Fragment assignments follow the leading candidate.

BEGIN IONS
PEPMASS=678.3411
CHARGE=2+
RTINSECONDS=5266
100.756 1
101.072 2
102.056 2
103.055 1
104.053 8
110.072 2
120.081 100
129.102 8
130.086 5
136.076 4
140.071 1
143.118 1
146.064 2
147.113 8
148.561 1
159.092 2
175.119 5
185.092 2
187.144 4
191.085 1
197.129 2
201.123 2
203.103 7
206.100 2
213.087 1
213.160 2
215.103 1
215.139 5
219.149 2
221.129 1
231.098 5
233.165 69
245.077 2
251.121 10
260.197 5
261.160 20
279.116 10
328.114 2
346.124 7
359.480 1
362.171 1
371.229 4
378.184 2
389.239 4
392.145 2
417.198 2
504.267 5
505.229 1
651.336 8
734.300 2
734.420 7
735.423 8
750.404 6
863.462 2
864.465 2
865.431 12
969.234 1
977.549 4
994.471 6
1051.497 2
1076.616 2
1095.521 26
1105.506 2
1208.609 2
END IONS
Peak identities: y1 (147.113) | y2 (260.197) | y3 (389.239) | y4 (504.267) | y5 (651.336) | y6 (750.404) | y7 (865.431) | y8 (994.471) | y9 (1095.521) | y10 (1208.609) | b2 (261.160) | y1-H2O (129.102) | y1-NH3 (130.086) | y3-H2O (371.229) | a2 (233.165) | internal-LT-CO (187.144) | internal-LT-H2O (197.129) | internal-TE-CO (203.103) | internal-TE-H2O (213.087) | internal-DV (215.103) | internal-LT (215.139) | internal-TE (231.098) | internal-ED (245.077) | internal-TED-H2O (328.114) | internal-TED (346.124) | internal-DVF (362.171) | internal-FDE (392.145) | internal-FDEL (505.229) | Imm-E (102.056) | Imm-F (120.081)
Proposed sequence: FLTEDVFDELK
Match probability: 0.99
Formula: C63H94N12O21 | Calculated monoisotopic mass: 1354.6656 Da | Explained intensity: 77% | Backbone bonds with an ion: 10 of 10 | Precursor neutral mass: 1354.668 Da | Residues the ladder does not order: none

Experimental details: Cleavage enzyme: trypsin. For these measurements the instrument was Q Exactive.